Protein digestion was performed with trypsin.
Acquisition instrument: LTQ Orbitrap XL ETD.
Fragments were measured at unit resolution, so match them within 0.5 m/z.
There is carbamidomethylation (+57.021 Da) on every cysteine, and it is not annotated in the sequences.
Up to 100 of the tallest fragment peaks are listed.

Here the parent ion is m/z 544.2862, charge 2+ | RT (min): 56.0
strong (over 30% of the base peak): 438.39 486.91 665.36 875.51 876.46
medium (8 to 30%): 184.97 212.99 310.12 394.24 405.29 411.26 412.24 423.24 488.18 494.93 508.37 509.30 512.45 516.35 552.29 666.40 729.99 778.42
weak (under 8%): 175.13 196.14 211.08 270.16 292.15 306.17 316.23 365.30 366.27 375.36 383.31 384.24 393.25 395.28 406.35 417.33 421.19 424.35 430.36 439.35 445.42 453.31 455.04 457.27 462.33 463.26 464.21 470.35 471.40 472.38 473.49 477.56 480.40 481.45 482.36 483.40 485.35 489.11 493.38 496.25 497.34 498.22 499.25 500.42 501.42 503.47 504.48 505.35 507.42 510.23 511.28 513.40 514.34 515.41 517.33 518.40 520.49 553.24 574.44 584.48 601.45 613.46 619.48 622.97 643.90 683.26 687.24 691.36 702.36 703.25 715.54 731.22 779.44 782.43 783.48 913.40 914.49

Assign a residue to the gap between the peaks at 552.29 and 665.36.
Observed difference: 113.07. Matching residue: leucine or isoleucine (L/I). Residue mass: 113.08.

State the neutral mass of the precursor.
It is 1086.558 Da, since (m/z − 1.00728) × 2 gives that value.

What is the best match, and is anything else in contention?
DPPLLM[+15.9949]VMR [99%]

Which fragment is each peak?
438.39 [y7^2] | 875.51 [y7] | 486.91 [y8^2] | 665.36 [y5] | 876.46 [y7 iso1] | 423.24 [b4] | 552.29 [y4] | 778.42 [y6] | 212.99 [b2] | 405.29 [y3] | 184.97 [a2] | 310.12 [b3] | 666.40 [y5 iso1] | 508.37 [a5] | 782.43 [b7] | 913.40 [b8] | 306.17 [y2] | 683.26 [b6] | 779.44 [y6 iso1] | 292.15 [b3-18] | 553.24 [y4 iso1] | 914.49 [b8 iso1] | 424.35 [b4 iso1] | 175.13 [y1] | 783.48 [b7 iso1]

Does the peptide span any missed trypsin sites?
No.

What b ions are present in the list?
b2, b3, b4, b6, b7 and b8.

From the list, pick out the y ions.
y1, y2, y3, y4, y5, y6, y7 and y8.

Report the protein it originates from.
Sterol 14-alpha demethylase (CYP51, Q7Z1V1), residues 353 to 361.